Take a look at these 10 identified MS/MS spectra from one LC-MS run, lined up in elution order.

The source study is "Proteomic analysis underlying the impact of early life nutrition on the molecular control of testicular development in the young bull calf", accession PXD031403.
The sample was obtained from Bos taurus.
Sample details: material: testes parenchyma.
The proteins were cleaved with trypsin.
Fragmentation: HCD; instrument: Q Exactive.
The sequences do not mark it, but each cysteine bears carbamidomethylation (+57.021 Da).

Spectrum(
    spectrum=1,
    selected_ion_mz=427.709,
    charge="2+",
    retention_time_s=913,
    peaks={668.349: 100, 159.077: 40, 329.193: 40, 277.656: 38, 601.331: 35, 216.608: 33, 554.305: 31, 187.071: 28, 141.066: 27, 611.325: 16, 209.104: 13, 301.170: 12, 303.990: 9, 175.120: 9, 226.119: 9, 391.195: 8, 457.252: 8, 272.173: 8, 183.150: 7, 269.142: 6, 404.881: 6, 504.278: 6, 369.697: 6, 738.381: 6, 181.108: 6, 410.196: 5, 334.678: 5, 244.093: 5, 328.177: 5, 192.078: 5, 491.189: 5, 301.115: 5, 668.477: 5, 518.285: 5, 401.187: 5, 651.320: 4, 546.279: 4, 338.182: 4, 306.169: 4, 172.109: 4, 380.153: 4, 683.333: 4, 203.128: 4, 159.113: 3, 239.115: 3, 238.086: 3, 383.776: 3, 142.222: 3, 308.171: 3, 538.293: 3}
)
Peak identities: 668.35 = y(7), 159.08 = a(2), 329.19 = y(3), 277.66 = y(5)++, 554.31 = y(5), 187.07 = b(2), 611.33 = y(6), 175.12 = y(1), 226.12 = internal PQ, 457.25 = y(4), 272.17 = y(2), 269.14 = y(5)-NH3++, 334.68 = y(7)++, 244.09 = b(3), 301.12 = b(4), 651.32 = y(7)-NH3, 306.17 = y(6)++, 380.15 = b(5)-H2O
Sequence: GEGGPQGPR
Chance of being right: 99%
Also possible: none found
Apparently also in the isolation window: AHVTHHPISER/3 at m/z 428.56, with 209.10 = b(2), 308.17 = b(3), 391.20 = y(3), 504.28 = y(4), 546.28 = b(5), 601.33 = y(5), 683.33 = b(6)

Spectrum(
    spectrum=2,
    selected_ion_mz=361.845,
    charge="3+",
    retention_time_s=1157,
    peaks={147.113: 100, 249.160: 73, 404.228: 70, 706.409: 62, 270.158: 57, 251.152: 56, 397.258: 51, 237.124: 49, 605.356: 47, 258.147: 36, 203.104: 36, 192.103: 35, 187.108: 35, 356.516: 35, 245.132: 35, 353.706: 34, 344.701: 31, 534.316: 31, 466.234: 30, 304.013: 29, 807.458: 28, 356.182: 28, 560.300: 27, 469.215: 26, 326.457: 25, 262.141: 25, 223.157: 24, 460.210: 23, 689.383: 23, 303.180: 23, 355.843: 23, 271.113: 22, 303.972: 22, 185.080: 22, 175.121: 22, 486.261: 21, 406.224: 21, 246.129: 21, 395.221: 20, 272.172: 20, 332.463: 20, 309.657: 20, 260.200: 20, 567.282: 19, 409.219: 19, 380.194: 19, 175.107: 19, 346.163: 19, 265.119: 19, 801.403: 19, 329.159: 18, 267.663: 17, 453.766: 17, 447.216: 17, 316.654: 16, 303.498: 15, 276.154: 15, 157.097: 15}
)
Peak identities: 147.11 = y(1), 251.15 = b(2), 466.23 = y(4), 469.22 = b(8)++, 262.14 = y(2), 223.16 = a(2), 460.21 = b(8)-H2O++, 355.84 = prec-H2O+++, 309.66 = b(5)++, 567.28 = y(5), 380.19 = b(3), 329.16 = b(6)-H2O++
Sequence: HLEHTGFDK
Chance of being right: 99%
Also possible: none found

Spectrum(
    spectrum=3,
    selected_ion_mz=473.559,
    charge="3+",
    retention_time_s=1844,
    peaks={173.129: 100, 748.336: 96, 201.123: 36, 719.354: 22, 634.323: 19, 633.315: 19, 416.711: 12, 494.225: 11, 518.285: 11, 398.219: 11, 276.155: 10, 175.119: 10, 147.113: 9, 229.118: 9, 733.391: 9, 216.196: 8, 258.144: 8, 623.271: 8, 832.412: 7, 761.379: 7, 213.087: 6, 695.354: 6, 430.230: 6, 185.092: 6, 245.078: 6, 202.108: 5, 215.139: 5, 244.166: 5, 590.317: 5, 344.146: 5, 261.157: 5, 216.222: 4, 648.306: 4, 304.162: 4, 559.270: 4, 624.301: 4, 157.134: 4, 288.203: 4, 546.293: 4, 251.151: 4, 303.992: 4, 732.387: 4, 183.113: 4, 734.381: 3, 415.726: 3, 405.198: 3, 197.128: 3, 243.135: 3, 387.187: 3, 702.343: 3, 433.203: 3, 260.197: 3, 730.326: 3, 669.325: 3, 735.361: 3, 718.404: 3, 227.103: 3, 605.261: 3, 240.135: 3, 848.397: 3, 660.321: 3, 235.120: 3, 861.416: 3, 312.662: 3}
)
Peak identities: 494.23 = y(4), 398.22 = b(3), 276.16 = y(2), 147.11 = y(1), 258.14 = y(2)-H2O, 623.27 = y(5), 695.35 = b(6), 430.23 = y(4)-CH4SO, 261.16 = b(2), 559.27 = y(5)-CH4SO, 605.26 = y(5)-H2O, 660.32 = y(6)-CH4SO, 312.66 = b(5)++
Sequence: FLHPEATEAM[Oxidation]EK
Chance of being right: 90%
Also possible: none found

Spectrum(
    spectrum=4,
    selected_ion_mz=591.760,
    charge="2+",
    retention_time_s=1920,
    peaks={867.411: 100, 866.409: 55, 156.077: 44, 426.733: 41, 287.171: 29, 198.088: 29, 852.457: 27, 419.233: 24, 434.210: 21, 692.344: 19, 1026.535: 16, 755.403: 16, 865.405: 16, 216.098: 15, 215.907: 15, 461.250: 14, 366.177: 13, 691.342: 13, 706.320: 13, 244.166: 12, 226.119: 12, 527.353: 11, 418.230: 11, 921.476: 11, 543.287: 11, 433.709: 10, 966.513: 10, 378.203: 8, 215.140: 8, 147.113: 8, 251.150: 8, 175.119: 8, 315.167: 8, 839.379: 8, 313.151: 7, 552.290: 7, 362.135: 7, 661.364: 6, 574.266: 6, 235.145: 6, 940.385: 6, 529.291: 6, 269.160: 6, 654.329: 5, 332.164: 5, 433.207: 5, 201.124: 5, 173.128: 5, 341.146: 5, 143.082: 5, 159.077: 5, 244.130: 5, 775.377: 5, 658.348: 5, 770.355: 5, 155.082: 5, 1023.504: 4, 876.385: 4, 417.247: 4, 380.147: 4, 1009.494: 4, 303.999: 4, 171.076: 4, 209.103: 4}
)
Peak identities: 706.32 = y(5), 215.14 = a(2), 175.12 = y(1), 940.39 = y(7), 876.39 = y(7)-CH4SO, 417.25 = y(3)
Sequence: ELSM[Oxidation]CELER
Chance of being right: 90%
Also possible: none found

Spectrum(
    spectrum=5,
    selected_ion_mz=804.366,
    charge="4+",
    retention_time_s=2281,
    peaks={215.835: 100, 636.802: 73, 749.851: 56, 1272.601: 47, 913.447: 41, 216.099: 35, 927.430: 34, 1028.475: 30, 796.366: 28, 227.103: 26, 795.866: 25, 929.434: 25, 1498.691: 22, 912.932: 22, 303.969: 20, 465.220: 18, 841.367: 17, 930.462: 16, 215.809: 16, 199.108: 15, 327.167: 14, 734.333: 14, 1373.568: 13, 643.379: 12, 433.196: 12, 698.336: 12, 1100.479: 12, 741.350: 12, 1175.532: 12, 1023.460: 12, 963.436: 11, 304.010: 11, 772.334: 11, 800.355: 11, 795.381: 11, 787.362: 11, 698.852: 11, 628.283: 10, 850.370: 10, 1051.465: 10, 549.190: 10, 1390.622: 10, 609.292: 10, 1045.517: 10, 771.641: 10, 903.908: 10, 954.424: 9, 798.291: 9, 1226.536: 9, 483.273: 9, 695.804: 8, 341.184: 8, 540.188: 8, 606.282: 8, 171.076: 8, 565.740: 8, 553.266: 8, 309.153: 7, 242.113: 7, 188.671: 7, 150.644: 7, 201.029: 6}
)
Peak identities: 636.80 = y(12)++, 749.85 = y(14)++, 1272.60 = y(12), 216.10 = b(2), 927.43 = y(9), 1028.48 = y(10), 796.37 = y(7)-NH3, 227.10 = internal PE, 1498.69 = y(14), 912.93 = y(17)++, 199.11 = internal TP, 327.17 = internal PTQ, 1373.57 = b(13)-NH3, 741.35 = y(14)-NH3++, 1175.53 = y(11), 1023.46 = b(29)+++, 795.38 = y(7)-H2O, 628.28 = y(12)-NH3++, 850.37 = b(16)-NH3++, 1390.62 = y(26)-NH3++, 954.42 = b(9), 483.27 = y(4), 695.80 = b(13)++, 553.27 = internal PTQPE
Sequence: TNSDSALHQSTM[Oxidation]TPTQPEPFTGGSQDAHQK
Chance of being right: 90%
Also possible: none found

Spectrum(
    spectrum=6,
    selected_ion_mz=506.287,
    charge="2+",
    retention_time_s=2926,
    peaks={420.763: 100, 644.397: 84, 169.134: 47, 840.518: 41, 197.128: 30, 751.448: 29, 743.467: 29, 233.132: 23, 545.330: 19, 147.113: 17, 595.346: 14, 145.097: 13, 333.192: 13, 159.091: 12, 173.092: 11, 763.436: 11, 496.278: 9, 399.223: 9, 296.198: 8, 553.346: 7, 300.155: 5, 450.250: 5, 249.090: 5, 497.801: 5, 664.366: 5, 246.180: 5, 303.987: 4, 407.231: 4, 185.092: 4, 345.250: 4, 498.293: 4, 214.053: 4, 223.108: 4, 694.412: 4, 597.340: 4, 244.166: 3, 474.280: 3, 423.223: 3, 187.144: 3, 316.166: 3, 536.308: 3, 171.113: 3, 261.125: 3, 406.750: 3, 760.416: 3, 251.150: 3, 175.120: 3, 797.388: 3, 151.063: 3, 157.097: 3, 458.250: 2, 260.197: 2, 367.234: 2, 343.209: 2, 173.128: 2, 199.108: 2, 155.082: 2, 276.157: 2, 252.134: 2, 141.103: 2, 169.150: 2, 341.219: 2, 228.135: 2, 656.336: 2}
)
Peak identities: 197.13 = b(2)-CH4SO, 751.45 = y(7), 233.13 = a(2), 553.35 = y(5), 261.13 = b(2), 175.12 = y(1), 343.21 = y(3)
Sequence: M[Oxidation]IPTPLPAR
Chance of being right: 90%
Also possible: none found
Apparently also in the isolation window: ATPVVAEVVK/2 at m/z 506.81, with 147.11 = y(1), 173.09 = b(2), 246.18 = y(2), 345.25 = y(3), 545.33 = y(5), 644.40 = y(6), 743.47 = y(7), 840.52 = y(8)

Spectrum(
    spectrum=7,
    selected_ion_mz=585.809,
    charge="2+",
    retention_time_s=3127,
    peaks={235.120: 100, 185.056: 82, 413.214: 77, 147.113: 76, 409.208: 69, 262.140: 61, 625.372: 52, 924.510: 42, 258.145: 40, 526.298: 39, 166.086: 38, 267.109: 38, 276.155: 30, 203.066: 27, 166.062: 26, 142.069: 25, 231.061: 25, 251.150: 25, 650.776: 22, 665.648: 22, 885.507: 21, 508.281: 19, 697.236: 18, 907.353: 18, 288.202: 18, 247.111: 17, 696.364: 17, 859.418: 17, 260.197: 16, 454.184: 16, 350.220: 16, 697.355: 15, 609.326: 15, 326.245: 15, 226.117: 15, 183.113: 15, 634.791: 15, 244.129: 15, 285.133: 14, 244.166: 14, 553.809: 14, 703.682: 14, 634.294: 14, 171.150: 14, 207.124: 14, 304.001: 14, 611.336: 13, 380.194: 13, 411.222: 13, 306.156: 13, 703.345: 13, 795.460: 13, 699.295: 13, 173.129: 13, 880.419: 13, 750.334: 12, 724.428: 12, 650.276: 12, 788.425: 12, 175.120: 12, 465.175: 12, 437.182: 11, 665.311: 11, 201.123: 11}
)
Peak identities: 147.11 = y(1), 924.51 = y(8), 247.11 = b(2), 183.11 = b(2)-CH4SO, 553.81 = prec-CH4SO++, 611.34 = y(5), 411.22 = y(3), 795.46 = y(7), 724.43 = y(6)
Sequence: VM[Oxidation]EALSLYTK
Chance of being right: 90%
Also possible: none found

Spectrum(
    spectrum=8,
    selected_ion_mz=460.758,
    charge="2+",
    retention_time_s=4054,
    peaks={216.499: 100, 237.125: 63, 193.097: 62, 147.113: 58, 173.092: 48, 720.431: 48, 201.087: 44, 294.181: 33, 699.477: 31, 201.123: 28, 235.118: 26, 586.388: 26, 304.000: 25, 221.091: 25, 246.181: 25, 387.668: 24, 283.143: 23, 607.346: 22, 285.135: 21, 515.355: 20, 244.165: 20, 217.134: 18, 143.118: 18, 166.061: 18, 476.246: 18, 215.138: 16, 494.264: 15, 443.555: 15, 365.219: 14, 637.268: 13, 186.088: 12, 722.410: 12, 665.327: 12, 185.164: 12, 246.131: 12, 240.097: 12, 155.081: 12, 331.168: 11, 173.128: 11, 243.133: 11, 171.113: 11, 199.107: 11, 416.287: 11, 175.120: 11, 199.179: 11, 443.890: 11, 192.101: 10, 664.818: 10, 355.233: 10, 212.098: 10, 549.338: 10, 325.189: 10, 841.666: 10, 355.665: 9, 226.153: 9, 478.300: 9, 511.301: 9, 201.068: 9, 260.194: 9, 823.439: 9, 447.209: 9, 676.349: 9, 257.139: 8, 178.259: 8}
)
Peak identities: 147.11 = y(1), 173.09 = a(2), 720.43 = y(6), 201.09 = b(2), 294.18 = y(2), 607.35 = y(5), 476.25 = y(4)-H2O, 494.26 = y(4), 365.22 = y(3)
Sequence: AELLEAFK
Chance of being right: 99%
Also possible: none found

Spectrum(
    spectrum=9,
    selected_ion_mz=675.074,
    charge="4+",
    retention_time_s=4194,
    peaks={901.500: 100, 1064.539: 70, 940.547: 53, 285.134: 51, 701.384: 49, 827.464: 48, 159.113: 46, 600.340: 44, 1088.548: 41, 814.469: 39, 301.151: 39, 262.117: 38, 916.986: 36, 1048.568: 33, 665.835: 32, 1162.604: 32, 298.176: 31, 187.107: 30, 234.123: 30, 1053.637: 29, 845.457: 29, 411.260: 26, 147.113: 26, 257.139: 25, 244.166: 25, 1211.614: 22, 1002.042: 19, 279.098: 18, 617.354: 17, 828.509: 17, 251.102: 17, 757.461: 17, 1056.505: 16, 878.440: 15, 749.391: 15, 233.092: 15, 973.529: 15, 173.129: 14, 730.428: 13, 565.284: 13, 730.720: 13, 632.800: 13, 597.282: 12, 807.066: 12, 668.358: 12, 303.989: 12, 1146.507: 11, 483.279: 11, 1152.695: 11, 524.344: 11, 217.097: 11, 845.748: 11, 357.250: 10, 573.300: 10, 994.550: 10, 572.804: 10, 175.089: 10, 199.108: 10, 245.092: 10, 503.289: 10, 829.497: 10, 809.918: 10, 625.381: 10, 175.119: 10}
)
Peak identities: 916.99 = y(15)++, 147.11 = y(1), 1002.04 = y(17)++, 279.10 = b(2), 251.10 = a(2), 973.53 = y(16)++, 807.07 = y(21)+++, 668.36 = y(17)+++, 809.92 = y(13)++
Sequence: YDDDGEGITLFRPSHLTNKFEDK
Chance of being right: 90%
Also possible: none found
Apparently also in the isolation window: SVNFSLTPNEIK/2 at m/z 674.86, with 187.11 = b(2), 301.15 = b(3), 701.38 = y(6), 814.47 = y(7), 901.50 = y(8), 1048.57 = y(9), 1162.60 = y(10)

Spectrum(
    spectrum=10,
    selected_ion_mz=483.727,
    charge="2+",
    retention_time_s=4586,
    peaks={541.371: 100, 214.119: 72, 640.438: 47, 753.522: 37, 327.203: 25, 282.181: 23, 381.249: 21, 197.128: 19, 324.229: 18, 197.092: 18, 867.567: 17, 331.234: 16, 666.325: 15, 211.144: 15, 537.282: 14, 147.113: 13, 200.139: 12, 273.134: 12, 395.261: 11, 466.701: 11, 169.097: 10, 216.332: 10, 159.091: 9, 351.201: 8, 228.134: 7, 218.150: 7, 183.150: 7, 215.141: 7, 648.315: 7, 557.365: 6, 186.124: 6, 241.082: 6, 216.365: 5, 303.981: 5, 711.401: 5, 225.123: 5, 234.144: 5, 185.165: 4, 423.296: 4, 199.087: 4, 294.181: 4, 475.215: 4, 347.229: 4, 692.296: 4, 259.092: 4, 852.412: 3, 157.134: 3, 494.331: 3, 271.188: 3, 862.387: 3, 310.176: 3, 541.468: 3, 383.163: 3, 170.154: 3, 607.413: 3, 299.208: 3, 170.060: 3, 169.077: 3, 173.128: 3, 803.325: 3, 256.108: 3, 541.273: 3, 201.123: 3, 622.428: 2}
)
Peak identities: 666.33 = y(5), 537.28 = y(4), 147.11 = y(1), 273.13 = a(2), 159.09 = imm(W), 351.20 = y(3), 648.32 = y(5)-H2O, 294.18 = y(2), 475.22 = prec-NH3++, 852.41 = y(6)
Sequence: NWEWGFK
Chance of being right: 90%
Also possible: none found